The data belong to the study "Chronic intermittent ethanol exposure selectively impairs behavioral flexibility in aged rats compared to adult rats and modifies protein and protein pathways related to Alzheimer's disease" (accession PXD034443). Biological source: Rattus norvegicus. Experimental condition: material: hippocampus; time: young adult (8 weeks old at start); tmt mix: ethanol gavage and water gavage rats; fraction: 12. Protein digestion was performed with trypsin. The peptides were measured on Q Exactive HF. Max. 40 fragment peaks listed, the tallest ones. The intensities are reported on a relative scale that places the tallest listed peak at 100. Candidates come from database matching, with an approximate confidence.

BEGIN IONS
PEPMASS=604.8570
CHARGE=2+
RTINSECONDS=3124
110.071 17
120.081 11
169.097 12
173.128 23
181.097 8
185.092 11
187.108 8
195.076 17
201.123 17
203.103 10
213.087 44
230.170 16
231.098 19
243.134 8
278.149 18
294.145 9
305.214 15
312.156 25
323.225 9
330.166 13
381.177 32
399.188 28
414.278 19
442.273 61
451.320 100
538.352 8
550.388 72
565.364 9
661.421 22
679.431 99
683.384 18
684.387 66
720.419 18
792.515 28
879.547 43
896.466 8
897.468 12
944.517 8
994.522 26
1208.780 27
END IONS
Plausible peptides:
#1 ETVSIEVK(tmtpro) 99%
Calculated monoisotopic mass: 1207.6985 Da; Bonds covered: 6 of 7; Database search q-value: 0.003; Protein match: Methyl-CpG-binding protein 2 (Mecp2, Q00566); Location: 310-317; Protein's organism: Rattus norvegicus; Measured neutral mass: 1207.699 Da; Residues whose order the peaks leave open: E1-T2
Explained peaks: y1 451.320 | y2 550.388 | y3 679.431 | y4 792.515 | y5 879.547 | b2 231.098 | b3 330.166 | y3-H2O 661.421 | b2-H2O 213.087 | b3-H2O 312.156 | b4-H2O 399.188 | a2 203.103 | internal-VS-H2O 169.097 | internal-TV-CO 173.128 | internal-VS 187.108 | internal-TV 201.123 | internal-IE 243.134 | cleaved tag 305.214